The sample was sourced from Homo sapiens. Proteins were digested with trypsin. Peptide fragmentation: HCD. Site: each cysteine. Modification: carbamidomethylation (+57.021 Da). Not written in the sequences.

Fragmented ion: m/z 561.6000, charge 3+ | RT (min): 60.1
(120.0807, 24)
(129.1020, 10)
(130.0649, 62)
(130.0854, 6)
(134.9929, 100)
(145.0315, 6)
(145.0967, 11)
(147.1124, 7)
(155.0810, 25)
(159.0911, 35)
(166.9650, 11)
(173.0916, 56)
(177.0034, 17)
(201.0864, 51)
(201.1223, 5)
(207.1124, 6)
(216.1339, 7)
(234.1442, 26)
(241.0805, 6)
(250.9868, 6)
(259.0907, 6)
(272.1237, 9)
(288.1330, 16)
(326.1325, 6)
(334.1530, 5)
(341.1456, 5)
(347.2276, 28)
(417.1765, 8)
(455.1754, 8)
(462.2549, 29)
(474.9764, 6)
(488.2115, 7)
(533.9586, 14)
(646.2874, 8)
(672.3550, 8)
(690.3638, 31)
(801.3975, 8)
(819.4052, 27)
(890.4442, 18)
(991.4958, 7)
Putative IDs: {"AEASFWTAEEVDLSK": 0.99}
Modified residues: none
Intensity explained: 60%
Order not shown by the fragments: A1-E2, S4-W6, E10-V11
Peak annotations:
120.0807 imm F
129.1020 y1-H2O
130.0854 y1-NH3
147.1124 y1
159.0911 imm W
173.0916 a2
201.0864 b2
201.1223 LS internal
216.1339 y2-H2O
234.1442 y2
241.0805 EE-H2O internal
259.0907 EE internal
272.1237 b3
288.1330 WT internal
334.1530 FW internal
341.1456 b4-H2O
347.2276 y3
462.2549 y4
488.2115 b5-H2O
672.3550 y6-H2O
690.3638 y6
801.3975 y7-H2O
819.4052 y7
890.4442 y8
991.4958 y9